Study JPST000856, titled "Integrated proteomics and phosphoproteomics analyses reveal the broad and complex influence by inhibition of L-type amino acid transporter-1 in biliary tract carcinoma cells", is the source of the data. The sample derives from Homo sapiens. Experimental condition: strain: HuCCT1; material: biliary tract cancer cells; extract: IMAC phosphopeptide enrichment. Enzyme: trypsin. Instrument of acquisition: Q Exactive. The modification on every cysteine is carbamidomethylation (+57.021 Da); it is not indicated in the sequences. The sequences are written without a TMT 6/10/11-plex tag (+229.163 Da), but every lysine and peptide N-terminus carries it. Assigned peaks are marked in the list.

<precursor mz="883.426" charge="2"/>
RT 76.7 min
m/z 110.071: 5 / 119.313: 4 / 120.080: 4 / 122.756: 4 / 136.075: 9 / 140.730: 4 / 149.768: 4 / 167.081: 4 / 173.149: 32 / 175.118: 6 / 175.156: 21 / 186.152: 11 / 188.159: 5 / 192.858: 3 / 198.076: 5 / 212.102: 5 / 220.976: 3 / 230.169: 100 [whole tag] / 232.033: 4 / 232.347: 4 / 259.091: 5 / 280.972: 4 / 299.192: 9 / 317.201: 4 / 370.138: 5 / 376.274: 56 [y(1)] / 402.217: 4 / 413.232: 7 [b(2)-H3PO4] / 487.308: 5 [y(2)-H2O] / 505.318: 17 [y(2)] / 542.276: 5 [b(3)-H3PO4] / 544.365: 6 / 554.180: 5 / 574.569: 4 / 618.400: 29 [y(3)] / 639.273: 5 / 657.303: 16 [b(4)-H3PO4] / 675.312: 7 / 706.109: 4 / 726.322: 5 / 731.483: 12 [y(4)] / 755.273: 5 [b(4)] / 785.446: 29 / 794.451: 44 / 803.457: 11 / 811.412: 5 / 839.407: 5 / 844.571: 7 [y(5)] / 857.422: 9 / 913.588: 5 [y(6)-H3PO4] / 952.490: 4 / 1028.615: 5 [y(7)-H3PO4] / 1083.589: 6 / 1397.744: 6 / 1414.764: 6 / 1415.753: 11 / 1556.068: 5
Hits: {"S(ph)NEDS(ph)LILEK": 0.99}
Modified residues: phosphorylation on S1 and phosphorylation on S5
Elemental formula: C64[13C]8H124N14[15N]2O30P2
Calculated mass: 1764.8354 Da
Cleavages seen: 6 of 9
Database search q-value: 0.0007
From protein: PHD finger protein 14 (PHF14, O94880)
Protein's organism: Homo sapiens
Observed mass: 1764.837 Da